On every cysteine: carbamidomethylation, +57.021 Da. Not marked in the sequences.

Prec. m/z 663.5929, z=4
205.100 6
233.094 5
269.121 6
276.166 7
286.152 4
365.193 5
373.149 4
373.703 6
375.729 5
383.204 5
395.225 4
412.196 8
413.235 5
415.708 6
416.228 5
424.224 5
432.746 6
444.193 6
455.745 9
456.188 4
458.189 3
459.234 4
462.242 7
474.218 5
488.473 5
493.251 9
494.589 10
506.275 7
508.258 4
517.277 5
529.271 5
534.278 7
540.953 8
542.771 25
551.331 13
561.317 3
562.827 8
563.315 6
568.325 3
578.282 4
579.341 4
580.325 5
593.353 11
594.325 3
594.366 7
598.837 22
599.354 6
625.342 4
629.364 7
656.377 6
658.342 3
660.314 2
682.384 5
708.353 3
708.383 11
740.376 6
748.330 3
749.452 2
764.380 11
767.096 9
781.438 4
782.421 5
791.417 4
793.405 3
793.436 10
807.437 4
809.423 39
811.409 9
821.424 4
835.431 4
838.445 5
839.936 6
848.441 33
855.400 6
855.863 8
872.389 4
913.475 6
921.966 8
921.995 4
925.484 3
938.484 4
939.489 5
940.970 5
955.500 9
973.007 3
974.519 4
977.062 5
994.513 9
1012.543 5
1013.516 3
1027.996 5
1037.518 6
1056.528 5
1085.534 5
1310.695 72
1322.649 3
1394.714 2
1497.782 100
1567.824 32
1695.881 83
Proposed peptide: ERPPVETFGAAWDALFDRPIAHR - 99%
Modified residues: none | Molecular formula: C121H179N35O33 | Theoretical neutral mass: 2650.3405 Da | Mass error: +0.8 ppm | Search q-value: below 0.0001 | Protein: Glycerophosphoryl diester phosphodiesterase (CCNA_02240, A0A0H3C9X0) | Measured neutral mass: 2650.342 Da | Residues the ladder does not order: E1-R2, P4-T7, D13-A14, P19-R23
Fragment assignments:
  593.353 y5
  749.452 y6
  432.746 y7^2+
  506.275 y8^2+
  562.827 y9^2+
  1310.695 y11
  1567.824 y13
  1695.881 y15
  848.441 y15^2+
  921.966 y16^2+
  286.152 b2
  383.204 b3
  809.423 b7
  1013.516 b9
  542.771 b10^2+
  578.282 b11^2+
  424.224 y7-17^2+
  994.513 y8-17
  740.376 y12-17^2+
  811.409 y14-17^2+
  839.936 y15-17^2+
  913.475 y16-17^2+
  1027.996 y18-18^2+
  269.121 b2-17
  365.193 b3-18
  462.242 b4-18
  561.317 b5-18
  791.417 b7-18
  938.484 b8-18
  373.149 internal-AWD

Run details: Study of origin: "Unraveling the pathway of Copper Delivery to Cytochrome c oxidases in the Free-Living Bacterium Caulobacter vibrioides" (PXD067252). Biological source: Caulobacter vibrioides NA1000. Sample details: strain: NA1000; material: whole cells. Cleavage enzyme: trypsin. The instrument was timsTOF Pro.